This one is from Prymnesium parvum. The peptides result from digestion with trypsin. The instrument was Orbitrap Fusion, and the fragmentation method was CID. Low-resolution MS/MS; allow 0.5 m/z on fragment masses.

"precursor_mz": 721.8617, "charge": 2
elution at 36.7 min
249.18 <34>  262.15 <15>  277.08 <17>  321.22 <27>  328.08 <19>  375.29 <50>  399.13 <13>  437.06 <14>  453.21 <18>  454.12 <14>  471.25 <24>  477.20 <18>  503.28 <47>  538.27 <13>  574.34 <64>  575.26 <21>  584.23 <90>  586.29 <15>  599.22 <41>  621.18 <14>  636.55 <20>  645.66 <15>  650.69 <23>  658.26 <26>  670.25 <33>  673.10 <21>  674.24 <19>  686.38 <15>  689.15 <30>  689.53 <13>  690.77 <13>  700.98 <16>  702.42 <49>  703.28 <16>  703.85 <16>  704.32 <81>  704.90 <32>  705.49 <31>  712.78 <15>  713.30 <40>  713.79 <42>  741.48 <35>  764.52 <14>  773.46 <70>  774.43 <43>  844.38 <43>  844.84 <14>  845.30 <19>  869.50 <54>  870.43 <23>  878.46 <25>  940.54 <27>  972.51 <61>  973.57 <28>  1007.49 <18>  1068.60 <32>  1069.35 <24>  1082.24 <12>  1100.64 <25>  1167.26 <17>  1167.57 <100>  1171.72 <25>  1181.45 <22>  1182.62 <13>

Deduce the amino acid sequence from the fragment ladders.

The precursor, m/z 721.8617 with charge state 2+, has neutral mass 1441.709 Da.

Reading the y ions from the C-terminus, with water plus a proton (19.018) as the start:
y2 262.15: +243.13 = maybe D + K/Q, or E + N, or G + W, or R + S; order not shown
y3 375.29: +113.14 = L/I
y4 503.28: +127.99 = K/Q
y5 574.34: +71.06 = A
y6 702.42: +128.08 = K/Q
y7 773.46: +71.04 = A
y8 844.38: +70.92 = A
y9 972.51: +128.13 = K/Q
y10 1100.64: +128.13 = K/Q
y11 1171.72: +71.08 = A
The last y ion falls 271.00 short of MH+, which corresponds to maybe D + R; order not shown

We read the b series from the N-terminus, starting from a proton (1.007):
b 471.25: +470.24 = unidentified residues
b 599.22: +127.97 = K/Q
b 670.25: +71.03 = A
b 741.48: +71.23 = A
b 869.50: +128.02 = K/Q
b 940.54: +71.04 = A
b 1068.60: +128.06 = K/Q
b 1181.45: +112.85 = L/I
From the final b ion to the full peptide (MH+, water subtracted): 243.26 = maybe D + K/Q, or E + N, or G + W, or R + S; order not shown

Reading, N- to C-terminus: <271.00>A(K/Q)(K/Q)AA(K/Q)A(K/Q)L<243.13> (unresolved stretches are given as masses). Read L as L or I.

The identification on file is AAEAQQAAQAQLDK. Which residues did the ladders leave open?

- AAE: calculated 271.117, observed 271.00
- DK: calculated 243.122, observed 243.13
Whole peptide: calculated 1441.716 Da, measured 1441.709.

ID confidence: 99%
Assignments:
| m/z | ion |
|---|---|
| 262.15 | y2 +DK |
| 375.29 | y3 +L |
| 503.28 | y4 +Q |
| 574.34 | y5 +A |
| 702.42 | y6 +Q |
| 773.46 | y7 +A |
| 844.38 | y8 +A |
| 972.51 | y9 +Q |
| 1100.64 | y10 +Q |
| 1171.72 | y11 +A |
| 586.29 | y11²⁺ |
| 686.38 | y13²⁺ +AE |
| 471.25 | b5 |
| 599.22 | b6 +Q |
| 670.25 | b7 +A |
| 741.48 | b8 +A |
| 869.50 | b9 +Q |
| 940.54 | b10 +A |
| 1068.60 | b11 +Q |
| 1181.45 | b12 +L |
| 453.21 | b5-H2O |
| 713.30 | precursor-H2O²⁺ |
| 713.79 | precursor-NH3²⁺ |
| 575.26 | y5 iso1 |
| 703.28 | y6 iso1 |
| 774.43 | y7 iso1 |
| 870.43 | b9 iso1 |
| 973.57 | y9 iso1 |
| 1182.62 | b12 iso1 |